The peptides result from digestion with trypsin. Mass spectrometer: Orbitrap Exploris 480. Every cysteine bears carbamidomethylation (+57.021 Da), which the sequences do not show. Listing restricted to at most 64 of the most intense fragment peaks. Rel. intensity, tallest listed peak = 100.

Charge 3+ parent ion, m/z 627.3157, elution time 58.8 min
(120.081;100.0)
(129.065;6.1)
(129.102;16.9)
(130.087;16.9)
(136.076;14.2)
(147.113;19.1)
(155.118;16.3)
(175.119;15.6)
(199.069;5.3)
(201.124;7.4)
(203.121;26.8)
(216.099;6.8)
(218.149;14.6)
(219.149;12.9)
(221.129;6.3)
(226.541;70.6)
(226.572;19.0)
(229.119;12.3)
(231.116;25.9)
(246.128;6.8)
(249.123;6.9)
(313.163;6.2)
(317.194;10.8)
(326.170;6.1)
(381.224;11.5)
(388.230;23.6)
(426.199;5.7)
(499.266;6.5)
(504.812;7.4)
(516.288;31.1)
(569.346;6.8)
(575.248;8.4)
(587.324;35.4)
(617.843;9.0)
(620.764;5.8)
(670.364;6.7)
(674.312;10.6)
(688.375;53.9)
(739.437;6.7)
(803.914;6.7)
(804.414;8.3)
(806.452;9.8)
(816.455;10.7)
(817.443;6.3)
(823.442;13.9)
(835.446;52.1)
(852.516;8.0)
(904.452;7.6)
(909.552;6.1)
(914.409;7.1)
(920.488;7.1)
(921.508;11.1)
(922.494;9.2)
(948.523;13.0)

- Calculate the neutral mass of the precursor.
  1878.925 Da, which is the difference m/z − 1.00728 multiplied by 3.

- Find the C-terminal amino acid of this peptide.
  Arginine, i.e. R.

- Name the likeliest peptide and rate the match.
  VMETNVNGSLFTAQAAAR
Estimated confidence: 99%
Other candidates: none close

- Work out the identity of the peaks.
  120.08 (imm(F)), 688.38 (y7), 835.45 (y8), 587.32 (y6), 516.29 (y5), 203.12 (a2), 231.12 (b2), 388.23 (y4), 175.12 (y1), 948.52 (y9), 317.19 (y3), 674.31 (b6), 575.25 (b5), 201.12 (int(SL)), 914.41 (b9-18), 249.12 (int(FT)), 216.10 (int(TN)), 670.36 (y7-18), 499.27 (y5-17), 221.13 (int(FT-28))

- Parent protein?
  NAD-binding protein (FOMPIDRAFT_134270, S8G6S7, Fomitopsis schrenkii), residues 204 to 221.

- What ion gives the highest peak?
  Peak m/z 120.081 -> imm(F): the immonium ion of phenylalanine.

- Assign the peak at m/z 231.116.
  m/z: 231.116 | Ion: b2 | Description: the first 2 residues (VM), charge 1+